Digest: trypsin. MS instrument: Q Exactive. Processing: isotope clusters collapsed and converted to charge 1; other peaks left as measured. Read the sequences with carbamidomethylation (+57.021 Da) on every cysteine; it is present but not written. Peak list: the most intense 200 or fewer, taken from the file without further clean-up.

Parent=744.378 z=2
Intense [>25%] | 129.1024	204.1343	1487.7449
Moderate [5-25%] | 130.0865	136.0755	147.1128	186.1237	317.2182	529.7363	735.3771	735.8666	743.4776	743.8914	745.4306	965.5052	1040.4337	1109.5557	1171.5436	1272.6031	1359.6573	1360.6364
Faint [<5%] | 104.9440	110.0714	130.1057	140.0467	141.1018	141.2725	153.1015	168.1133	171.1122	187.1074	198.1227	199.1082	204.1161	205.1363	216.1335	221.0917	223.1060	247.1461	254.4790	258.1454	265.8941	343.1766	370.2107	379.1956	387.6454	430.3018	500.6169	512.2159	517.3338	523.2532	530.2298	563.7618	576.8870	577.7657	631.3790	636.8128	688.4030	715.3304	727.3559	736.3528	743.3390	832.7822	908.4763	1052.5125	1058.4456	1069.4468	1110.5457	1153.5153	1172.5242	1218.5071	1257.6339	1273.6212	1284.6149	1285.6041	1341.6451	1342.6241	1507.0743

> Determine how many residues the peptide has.
It has 15 residues.

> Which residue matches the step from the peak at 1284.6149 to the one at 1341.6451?
Spacing 57.0302 -> glycine (G), residue mass 57.0215.

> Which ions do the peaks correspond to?
y1 at 147.11 | y2 at 204.13 | y3 at 317.22 | y4 at 430.30 | y5 at 517.33 | y6 at 631.38 | y7 at 688.40 | y9 at 908.48 | y10 at 965.51 | y12 at 1109.56 | y13 at 1272.60 | y13 2+ at 636.81 | y14 at 1359.66 | b2 at 216.13 | b3 at 379.20 | b5 at 523.25 | b11 at 1058.45 | b11 2+ at 529.74 | b12 at 1171.54 | b13 at 1284.61 | b14 at 1341.65 | y1-H2O at 129.10 | y1-NH3 at 130.09 | y2-H2O at 186.12 | y2-NH3 at 187.11 | y14-NH3 at 1342.62 | b2-H2O at 198.12 | b2-NH3 at 199.11 | b11-H2O at 1040.43 | b12-H2O at 1153.52 | b12-NH3 2+ at 577.77 | precursor-H2O 2+ at 735.38 | precursor-NH3 2+ at 735.87 | precursor at 1487.74 | int(LG) at 171.11 | int(YG) at 221.09 | imm Y at 136.08 | y1-H2O iso1 at 130.11 | y2 iso1 at 205.14

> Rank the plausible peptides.
KSYGSGYGGNSLLGK
Probability correct: 99%

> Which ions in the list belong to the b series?
b2, b3, b5, b11, b12, b13 and b14.